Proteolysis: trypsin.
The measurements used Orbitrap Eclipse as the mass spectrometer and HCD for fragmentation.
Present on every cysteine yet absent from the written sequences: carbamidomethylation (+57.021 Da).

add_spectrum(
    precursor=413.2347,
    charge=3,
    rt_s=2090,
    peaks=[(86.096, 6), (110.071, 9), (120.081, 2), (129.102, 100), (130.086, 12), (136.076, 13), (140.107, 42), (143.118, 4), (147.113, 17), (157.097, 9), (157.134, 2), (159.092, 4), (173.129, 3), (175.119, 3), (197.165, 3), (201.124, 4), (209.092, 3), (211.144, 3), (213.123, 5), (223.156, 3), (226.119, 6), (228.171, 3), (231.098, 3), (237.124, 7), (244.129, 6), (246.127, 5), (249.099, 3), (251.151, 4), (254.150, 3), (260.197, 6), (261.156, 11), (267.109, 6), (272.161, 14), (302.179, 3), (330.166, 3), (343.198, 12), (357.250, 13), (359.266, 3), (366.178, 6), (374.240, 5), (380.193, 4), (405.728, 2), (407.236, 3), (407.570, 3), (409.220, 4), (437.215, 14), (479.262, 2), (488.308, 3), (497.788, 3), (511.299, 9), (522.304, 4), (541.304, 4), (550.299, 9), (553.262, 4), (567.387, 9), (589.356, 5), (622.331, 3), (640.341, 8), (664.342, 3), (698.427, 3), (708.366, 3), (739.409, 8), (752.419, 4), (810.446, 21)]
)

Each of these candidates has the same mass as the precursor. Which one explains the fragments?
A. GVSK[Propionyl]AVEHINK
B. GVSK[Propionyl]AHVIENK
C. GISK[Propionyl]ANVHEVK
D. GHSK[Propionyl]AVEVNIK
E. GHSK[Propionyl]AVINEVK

A. The matched b and y ions number 12 for A, 9 for B, 1 for C, 4 for D and 2 for E.

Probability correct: 0.90
Ions assigned:
86.096	immonium L/I
110.071	immonium H
129.102	a2
130.086	y1-17
147.113	y1
157.097	b2
223.156	HI-28 internal
226.119	b3-18
244.129	b3
249.099	EH-18 internal
251.151	HI internal
254.150	SK[Propionyl]-18 internal
261.156	y2
267.109	EH internal
272.161	SK[Propionyl] internal
343.198	SK[Propionyl]A internal
366.178	VEH internal
374.240	y3
380.193	EHI internal
405.728	y7(2+)
407.236	p-18(3+)
407.570	p-18(3+) isotope
437.215	AVEH internal
479.262	VEHI internal
497.788	y8(2+)
511.299	y4
541.304	y9(2+)
622.331	y5-18
640.341	y5
739.409	y6
810.446	y7